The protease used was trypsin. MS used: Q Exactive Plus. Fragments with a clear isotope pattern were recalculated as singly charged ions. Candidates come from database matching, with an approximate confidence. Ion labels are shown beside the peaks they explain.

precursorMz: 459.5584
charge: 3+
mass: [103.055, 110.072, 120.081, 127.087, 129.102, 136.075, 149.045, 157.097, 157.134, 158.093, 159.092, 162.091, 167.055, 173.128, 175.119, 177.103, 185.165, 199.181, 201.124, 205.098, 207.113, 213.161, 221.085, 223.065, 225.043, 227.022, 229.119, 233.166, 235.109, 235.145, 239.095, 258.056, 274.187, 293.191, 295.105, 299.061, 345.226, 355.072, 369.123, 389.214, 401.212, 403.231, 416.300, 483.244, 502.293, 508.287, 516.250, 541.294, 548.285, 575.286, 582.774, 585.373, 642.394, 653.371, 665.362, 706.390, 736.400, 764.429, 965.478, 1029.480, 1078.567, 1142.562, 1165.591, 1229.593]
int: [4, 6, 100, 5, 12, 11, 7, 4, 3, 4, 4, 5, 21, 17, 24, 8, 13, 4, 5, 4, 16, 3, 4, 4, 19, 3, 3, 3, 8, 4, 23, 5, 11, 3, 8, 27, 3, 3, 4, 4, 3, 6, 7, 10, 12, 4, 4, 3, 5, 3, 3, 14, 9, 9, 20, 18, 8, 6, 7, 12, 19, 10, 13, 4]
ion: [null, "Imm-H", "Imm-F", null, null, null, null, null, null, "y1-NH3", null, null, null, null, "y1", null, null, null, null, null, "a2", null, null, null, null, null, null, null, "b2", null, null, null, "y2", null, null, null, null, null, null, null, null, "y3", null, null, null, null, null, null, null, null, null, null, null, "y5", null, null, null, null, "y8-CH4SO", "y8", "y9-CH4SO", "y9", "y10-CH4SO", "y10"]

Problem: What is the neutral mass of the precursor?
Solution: 1375.653 Da, calculated as (m/z − 1.00728) × 3.

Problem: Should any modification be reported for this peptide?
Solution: Yes. Modification entry: oxidation on M6.

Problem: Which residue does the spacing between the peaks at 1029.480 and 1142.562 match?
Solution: Difference 113.082, in line with leucine or isoleucine (L/I) (residue mass 113.084).

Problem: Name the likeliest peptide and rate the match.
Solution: FSIDNM(+15.99)LHEVR [99%]